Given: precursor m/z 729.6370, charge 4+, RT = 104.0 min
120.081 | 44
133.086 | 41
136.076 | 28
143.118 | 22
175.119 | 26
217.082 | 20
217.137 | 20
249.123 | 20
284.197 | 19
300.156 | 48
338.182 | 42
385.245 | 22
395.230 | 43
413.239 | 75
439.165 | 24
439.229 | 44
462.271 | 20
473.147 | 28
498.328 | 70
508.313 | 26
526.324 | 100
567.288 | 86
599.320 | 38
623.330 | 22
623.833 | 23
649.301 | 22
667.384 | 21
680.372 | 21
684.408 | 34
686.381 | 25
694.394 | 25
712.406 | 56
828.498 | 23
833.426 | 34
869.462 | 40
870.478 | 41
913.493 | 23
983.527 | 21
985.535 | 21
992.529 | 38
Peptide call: M[+15.9949]YQPLLAVGTSN[+0.9840]GSVLVYHLTSGLLHK
Match probability: 0.40
Neutral mass: 2914.519 Da
Interpreted peaks:
y17^2 913.493
y19^2 992.529
b3 439.165
b5 649.301
b7 833.426
y19-H2O^2 983.527
imm Y 136.076

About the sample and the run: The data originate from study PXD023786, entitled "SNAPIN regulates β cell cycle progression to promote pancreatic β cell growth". Species sampled: Mus musculus. Recorded for this sample: strain: Min6; material: pancreatic beta cell line cells; treatment: anti-Flag pull-down; extract: Flag immunoprecipitation eluate. Digestion enzyme: trypsin. The mass spectrometer used was Orbitrap Fusion Lumos, with HCD as the fragmentation method.